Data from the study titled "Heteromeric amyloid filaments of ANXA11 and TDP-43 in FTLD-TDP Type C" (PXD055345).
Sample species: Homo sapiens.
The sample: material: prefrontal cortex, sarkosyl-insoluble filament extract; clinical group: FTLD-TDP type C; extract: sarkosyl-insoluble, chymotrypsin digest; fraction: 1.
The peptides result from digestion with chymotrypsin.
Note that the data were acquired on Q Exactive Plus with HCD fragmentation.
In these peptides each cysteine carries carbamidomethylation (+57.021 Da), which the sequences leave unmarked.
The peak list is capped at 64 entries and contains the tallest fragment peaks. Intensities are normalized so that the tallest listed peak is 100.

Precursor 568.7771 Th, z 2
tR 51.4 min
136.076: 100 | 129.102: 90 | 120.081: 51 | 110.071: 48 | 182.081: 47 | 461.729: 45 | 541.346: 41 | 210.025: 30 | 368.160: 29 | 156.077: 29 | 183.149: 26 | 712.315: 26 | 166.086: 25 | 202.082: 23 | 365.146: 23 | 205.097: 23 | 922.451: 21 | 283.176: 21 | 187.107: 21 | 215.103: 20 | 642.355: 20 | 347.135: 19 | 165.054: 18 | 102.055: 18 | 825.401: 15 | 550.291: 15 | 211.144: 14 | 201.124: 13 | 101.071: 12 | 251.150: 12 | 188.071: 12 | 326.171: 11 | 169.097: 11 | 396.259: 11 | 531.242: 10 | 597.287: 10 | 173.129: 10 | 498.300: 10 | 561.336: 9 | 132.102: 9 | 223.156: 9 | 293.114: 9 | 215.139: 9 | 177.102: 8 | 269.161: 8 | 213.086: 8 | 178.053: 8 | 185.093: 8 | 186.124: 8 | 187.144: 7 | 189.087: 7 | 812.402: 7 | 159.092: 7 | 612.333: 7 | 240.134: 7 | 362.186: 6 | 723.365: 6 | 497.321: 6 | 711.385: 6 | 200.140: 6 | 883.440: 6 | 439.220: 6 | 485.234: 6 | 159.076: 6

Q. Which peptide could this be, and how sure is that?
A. VDPLDGTKEY
Match confidence: 0.99

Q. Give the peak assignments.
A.
102.055 E immonium
136.076 Y immonium
182.081 y1
187.107 a2
215.103 b2
293.114 y2-H2O
326.171 internal-DPL
439.220 y3
461.729 y8++
597.287 b6
612.333 internal-PLDGTK
712.315 y6
825.401 y7
922.451 y8

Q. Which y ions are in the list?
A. y1, y3, y6, y7 and y8.